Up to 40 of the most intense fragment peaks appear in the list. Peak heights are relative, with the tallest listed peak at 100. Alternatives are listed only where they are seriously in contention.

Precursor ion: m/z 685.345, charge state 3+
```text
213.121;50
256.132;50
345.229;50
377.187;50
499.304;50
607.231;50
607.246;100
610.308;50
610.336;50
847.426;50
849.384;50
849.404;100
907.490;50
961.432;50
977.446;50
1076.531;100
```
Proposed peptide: VPIDGQPASIVQELDDMAR
Match confidence: 0.60
Close rivals: other (0.40)
Observed mass: 2053.013 Da
Ion assignments:
| m/z | ion |
|---|---|
| 607.246 | y5 |
| 610.308 | b6 |
| 847.426 | b9-H2O |
| 849.384 | y7 |
| 977.446 | y8 |

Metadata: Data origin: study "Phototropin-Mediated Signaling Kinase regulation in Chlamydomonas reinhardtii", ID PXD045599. Sample origin: Chlamydomonas reinhardtii. Protease used: trypsin. The experiment used TripleTOF 5600 as its mass spectrometer.